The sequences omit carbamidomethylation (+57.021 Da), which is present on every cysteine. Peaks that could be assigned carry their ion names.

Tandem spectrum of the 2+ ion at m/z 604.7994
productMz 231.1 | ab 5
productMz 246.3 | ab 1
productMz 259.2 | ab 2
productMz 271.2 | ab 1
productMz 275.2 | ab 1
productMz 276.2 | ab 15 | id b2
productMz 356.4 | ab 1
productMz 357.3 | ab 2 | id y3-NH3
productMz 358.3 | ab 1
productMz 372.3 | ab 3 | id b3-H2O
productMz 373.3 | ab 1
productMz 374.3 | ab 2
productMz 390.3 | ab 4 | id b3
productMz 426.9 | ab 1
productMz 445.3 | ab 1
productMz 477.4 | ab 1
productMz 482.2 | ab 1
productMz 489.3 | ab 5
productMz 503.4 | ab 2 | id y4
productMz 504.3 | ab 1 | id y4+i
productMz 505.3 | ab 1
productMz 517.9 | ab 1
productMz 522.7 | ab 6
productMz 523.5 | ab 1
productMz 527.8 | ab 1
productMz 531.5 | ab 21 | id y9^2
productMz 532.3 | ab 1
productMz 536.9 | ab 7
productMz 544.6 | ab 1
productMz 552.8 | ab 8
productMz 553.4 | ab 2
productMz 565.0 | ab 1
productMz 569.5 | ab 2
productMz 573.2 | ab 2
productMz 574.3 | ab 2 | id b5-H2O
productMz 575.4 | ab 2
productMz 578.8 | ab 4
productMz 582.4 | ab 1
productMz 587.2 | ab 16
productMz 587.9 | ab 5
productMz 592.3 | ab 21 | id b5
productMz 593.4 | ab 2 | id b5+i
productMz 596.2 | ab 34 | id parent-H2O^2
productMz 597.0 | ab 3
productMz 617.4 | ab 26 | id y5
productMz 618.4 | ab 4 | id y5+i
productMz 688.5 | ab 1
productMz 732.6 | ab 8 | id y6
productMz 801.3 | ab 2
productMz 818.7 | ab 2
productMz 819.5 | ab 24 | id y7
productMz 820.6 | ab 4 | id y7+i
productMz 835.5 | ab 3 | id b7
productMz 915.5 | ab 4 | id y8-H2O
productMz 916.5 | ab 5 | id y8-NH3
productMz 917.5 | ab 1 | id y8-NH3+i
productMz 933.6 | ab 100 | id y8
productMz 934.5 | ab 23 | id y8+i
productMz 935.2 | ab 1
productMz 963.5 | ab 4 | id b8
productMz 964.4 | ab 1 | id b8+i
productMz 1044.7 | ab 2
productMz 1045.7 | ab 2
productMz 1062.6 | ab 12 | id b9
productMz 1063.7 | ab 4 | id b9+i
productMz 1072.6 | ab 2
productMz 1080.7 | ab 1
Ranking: {"FKNSDNEQVK": 0.99}
Modified residues: none; Theoretical neutral mass: 1207.5833 Da; Precursor error: +0.8 ppm; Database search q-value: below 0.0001; Protein: Uncharacterized protein (NWMN_1526, A0A0H3KGW2); Location: 14-23

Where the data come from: Origin (species): Staphylococcus aureus subsp. aureus str. Newman. Protease: trypsin. Fragmentation used: CID. Fragment masses are of low resolution, good to about 0.5 m/z.